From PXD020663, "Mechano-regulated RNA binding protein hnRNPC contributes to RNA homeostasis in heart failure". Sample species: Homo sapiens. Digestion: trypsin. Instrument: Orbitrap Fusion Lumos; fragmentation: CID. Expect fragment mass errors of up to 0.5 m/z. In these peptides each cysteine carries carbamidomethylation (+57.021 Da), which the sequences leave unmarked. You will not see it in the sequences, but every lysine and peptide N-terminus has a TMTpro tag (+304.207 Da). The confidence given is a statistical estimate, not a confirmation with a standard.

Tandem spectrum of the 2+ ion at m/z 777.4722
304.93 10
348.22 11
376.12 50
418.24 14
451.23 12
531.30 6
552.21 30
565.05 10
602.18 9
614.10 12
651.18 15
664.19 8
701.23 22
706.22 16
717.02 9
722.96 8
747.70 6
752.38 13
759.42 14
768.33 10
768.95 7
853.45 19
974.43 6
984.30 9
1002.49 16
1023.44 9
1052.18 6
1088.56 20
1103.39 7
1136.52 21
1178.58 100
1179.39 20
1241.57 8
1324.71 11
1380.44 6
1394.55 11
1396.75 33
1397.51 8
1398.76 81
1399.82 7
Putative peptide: APEVTTVTK (secure)
PTMs: only the fixed ones
Theoretical neutral mass: 1552.9322 Da
Mass error: -1.5 ppm
Bonds covered: 6 of 8
Protein's organism: Homo sapiens
Precursor neutral mass: 1552.930 Da
Explained peaks:
304.93 10 n/a
348.22 11 a1
376.12 50 b1
418.24 14 y5-H2O++
451.23 12 y1
531.30 6 n/a
552.21 30 y2
565.05 10 n/a
602.18 9 b3
614.10 12 n/a
651.18 15 n/a
664.19 8 n/a
701.23 22 b4
706.22 16 n/a
717.02 9 n/a
722.96 8 n/a
747.70 6 n/a
752.38 13 y4
759.42 14 n/a
768.33 10 precursor-H2O++
768.95 7 n/a
853.45 19 y5
974.43 6 a7
984.30 9 n/a
1002.49 16 b7
1023.44 9 n/a
1052.18 6 n/a
1088.56 20 n/a
1103.39 7 b8
1136.52 21 n/a
1178.58 100 y8
1179.39 20 y8 isotope
1241.57 8 n/a
1324.71 11 n/a
1380.44 6 n/a
1394.55 11 n/a
1396.75 33 n/a
1397.51 8 n/a
1398.76 81 n/a
1399.82 7 n/a